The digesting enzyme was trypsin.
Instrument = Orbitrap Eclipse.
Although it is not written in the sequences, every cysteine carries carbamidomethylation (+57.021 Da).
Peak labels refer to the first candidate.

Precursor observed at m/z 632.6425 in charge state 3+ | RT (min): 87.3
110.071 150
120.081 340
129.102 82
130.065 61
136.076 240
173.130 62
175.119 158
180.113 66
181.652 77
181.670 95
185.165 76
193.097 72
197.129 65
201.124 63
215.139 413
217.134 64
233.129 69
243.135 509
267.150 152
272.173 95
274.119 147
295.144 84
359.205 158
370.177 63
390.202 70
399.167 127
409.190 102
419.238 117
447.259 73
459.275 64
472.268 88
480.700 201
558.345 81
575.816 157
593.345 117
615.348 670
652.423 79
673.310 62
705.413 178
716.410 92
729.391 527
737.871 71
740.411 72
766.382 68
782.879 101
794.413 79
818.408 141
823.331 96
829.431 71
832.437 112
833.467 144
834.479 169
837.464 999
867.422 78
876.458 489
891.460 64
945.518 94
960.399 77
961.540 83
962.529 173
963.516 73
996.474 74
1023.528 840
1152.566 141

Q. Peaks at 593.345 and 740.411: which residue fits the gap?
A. A residue mass of 147.068, that of phenylalanine (F), matches the observed gap of 147.066.

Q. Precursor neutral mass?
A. Taking the proton mass 1.00728 off the m/z and then multiplying by 3 gives 1894.906 Da.

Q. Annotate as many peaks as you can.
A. y1 175.119; y5 593.345; y6 740.411; y7 837.464; y7^2 419.238; y14^2 782.879; y15^2 818.408; b8 823.331; b9 960.399; b9^2 480.700; a2 233.129; Imm-H 110.071; Imm-F 120.081; Imm-Y 136.076

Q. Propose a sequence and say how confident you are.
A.
#1 YPASMASDHVPFYIAAR (99%)
Likely also present: LEFFNPANSVK [z=2] - b2 243.135; b3 390.202; y4 447.259; y6 615.348; y7 729.391; y8 876.458; y9 1023.528; y10 1152.566